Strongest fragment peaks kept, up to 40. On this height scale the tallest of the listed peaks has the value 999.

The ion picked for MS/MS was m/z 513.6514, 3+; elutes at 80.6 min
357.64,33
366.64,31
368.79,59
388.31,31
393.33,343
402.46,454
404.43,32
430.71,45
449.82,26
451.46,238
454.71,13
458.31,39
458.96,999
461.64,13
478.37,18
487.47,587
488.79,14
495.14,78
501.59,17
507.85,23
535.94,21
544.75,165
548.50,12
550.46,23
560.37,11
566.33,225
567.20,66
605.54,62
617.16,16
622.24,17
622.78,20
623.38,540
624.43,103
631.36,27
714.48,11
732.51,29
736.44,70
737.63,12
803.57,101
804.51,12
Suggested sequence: (tmtpro)-AALATALGDK(tmtpro)
Match confidence: 99%
Other possibilities: -
Mods: a TMTpro tag on the N-terminus and a TMTpro tag on K10; Chemical formula: C56[13C]14H121N13[15N]4O20; Intensity explained: 89%; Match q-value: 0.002; Precursor neutral mass: 1537.932 Da; Termini: one end was not made by the enzyme; Order not fixed by the main ion series: A1-A4
Peak labels: 368.79 y4(2+), 393.33 b6-H2O(2+), 402.46 b6(2+), 404.43 y5(2+), 449.82 b7-H2O(2+), 451.46 y1, 458.96 b7(2+), 487.47 b8(2+), 535.94 b9-H2O(2+), 544.75 b9(2+), 566.33 y2, 567.20 y2 isotope, 623.38 y3, 624.43 y3 isotope, 631.36 b4, 732.51 b5, 736.44 y4, 737.63 y4 isotope, 803.57 b6, 804.51 b6 isotope

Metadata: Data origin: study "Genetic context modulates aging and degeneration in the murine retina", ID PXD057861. Sample: Mus musculus. Proteomics part of a multi-omics study of retinal aging across nine genetically diverse mouse strains (C57BL/6J, 129S1/SvImJ, NZO/HlLtJ, WSB/EiJ, CAST/EiJ, PWK/PhJ, NOD/ShiLtJ, A/J, BALB/cJ) at 4, 12 and 18+ months in both sexes. Retinal samples were randomized into TMTpro 16-plex multiplexes with a pooled carrier channel, so each run mixes strains and ages. Experimental condition: material: retina; mixed conditions: nine mouse strains at 4, 12 and 18 months, both sexes, plus pooled carrier channel. Proteins were proteolysed with trypsin. Mass spectrometer: Orbitrap Eclipse. Fragmentation method: CID. Fragments were measured at unit resolution, so match them within 0.5 m/z.